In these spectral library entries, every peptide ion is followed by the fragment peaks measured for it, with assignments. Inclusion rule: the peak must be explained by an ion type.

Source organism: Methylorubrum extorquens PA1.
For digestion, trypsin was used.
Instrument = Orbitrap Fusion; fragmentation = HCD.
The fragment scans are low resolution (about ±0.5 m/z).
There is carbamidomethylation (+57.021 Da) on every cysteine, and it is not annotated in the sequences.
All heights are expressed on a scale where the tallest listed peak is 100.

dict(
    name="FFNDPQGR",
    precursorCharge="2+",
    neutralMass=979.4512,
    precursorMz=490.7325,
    masses=[175.15, 232.12, 267.11, 295.21, 457.31, 458.39, 572.46, 686.50, 833.57],
    heights=[14, 5, 70, 14, 100, 20, 8, 52, 8],
    ion=["y1", "y2", "a2", "b2", "y4", "y4 isotope", "y5", "y6", "y7"]
)
Certainty: very strong

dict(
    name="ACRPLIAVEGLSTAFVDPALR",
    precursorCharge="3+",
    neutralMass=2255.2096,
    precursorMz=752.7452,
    masses=[120.04, 175.20, 286.18, 441.45, 456.38, 457.32, 534.30, 571.39, 590.89, 598.65, 625.49, 634.65, 670.44, 711.44, 782.63, 817.67, 818.72, 881.64, 882.80, 888.61, 989.62, 1067.74, 1068.66],
    heights=[8, 6, 7, 17, 100, 12, 28, 18, 14, 14, 12, 9, 34, 11, 18, 56, 19, 19, 7, 21, 6, 16, 7],
    ion=["immonium F", "y1", "y5++", "b8++", "y4", "y4 isotope", "b10++", "y5", "b11++", "b5", "b12-H2O++", "b12++", "y6", "b6", "b7", "y7", "y7 isotope", "b8", "b8 isotope", "y8", "y9", "b10", "b10 isotope"]
)
Certainty: very strong

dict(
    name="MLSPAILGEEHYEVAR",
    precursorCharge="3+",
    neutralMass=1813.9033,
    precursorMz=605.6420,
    masses=[217.16, 238.05, 245.11, 332.26, 452.52, 482.44, 495.48, 524.54, 545.49, 602.05, 637.46, 658.44, 694.00, 742.63, 774.66, 842.63, 903.58, 1089.66, 1090.51, 1202.76],
    heights=[100, 12, 43, 19, 11, 6, 61, 16, 26, 48, 11, 31, 17, 67, 17, 8, 15, 26, 9, 12],
    ion=["a2", "y4++", "b2", "b3", "y7++", "b5-H2O", "y13+++", "y14+++", "y9++", "y10++", "y5", "y11++", "y12++", "y13++", "y6", "y15++", "y7", "y9", "y9 isotope", "y10"]
)
Certainty: very strong

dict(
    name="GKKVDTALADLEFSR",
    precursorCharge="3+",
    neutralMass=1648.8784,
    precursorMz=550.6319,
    masses=[186.22, 262.14, 326.24, 398.31, 407.29, 409.25, 410.18, 413.32, 434.02, 442.92, 500.47, 538.34, 539.33, 651.51, 652.54, 700.52, 701.39, 766.56, 767.52, 813.64, 814.66, 837.54, 838.60, 884.64, 999.80],
    heights=[18, 9, 20, 31, 16, 76, 22, 9, 12, 8, 39, 100, 20, 80, 20, 35, 8, 67, 17, 18, 8, 49, 24, 9, 15],
    ion=["b2", "y2", "y5++", "b8-H2O++", "b8++", "y3", "y3 isotope", "b4", "b9-H2O++", "b9++", "b10++", "y4", "y4 isotope", "y5", "y5 isotope", "b7", "b7 isotope", "y6", "y6 isotope", "b8", "b8 isotope", "y7", "y7 isotope", "b9", "b10"]
)
Certainty: very strong